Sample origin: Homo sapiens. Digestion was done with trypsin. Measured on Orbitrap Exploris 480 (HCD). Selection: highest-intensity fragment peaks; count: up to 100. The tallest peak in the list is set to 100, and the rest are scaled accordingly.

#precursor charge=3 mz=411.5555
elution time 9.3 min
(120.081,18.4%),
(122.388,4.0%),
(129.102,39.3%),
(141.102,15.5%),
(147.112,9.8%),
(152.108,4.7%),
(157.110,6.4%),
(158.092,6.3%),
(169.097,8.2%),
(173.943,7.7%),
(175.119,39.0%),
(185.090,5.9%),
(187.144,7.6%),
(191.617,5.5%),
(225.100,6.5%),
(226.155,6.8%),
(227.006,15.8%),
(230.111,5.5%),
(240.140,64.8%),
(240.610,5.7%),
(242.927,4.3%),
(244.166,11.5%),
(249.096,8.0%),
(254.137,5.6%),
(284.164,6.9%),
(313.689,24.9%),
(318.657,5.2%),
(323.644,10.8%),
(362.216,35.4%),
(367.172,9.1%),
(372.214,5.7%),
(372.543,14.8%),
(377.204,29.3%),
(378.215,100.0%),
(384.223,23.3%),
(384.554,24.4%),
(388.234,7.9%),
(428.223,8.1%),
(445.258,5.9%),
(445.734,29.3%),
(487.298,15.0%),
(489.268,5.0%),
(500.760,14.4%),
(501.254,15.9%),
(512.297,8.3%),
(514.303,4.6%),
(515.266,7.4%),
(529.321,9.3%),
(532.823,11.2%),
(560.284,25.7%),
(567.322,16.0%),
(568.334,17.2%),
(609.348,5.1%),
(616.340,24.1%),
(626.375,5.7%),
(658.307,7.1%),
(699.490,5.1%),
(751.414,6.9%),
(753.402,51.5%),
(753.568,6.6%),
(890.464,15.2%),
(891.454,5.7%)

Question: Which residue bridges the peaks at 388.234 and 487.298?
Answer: The gap amounts to 99.064; the matching residue is valine (V) at residue mass 99.068.

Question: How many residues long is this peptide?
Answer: A total of 10 residues.

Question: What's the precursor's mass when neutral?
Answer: 1231.645 Da = 3 × (m/z − 1.00728).

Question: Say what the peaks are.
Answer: 175.12 [y1 +R] | 388.23 [y3 +NV] | 487.30 [y4 +V] | 616.34 [y5 +E] | 753.40 [y6 +H] | 377.20 [y6 2+] | 890.46 [y7 +H] | 445.73 [y7 2+] | 560.28 [y9 2+ +TQ] | 157.11 [y1-H2O] | 158.09 [y1-NH3] | 500.76 [y8-H2O 2+] | 501.25 [y8-NH3 2+] | 187.14 [a2] | 367.17 [int TQH]

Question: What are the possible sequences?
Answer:
1. LTQHHEVNVR 0.99

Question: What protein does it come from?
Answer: Histone H1t (H1-6, P22492), residues 192 to 201.

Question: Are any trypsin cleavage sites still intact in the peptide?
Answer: Missed cleavages: none.

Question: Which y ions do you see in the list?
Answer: y1, y3, y4, y5, y6, y7 and y9.

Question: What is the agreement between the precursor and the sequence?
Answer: The calculated m/z comes out at 411.5547, for an error of +2.0 ppm.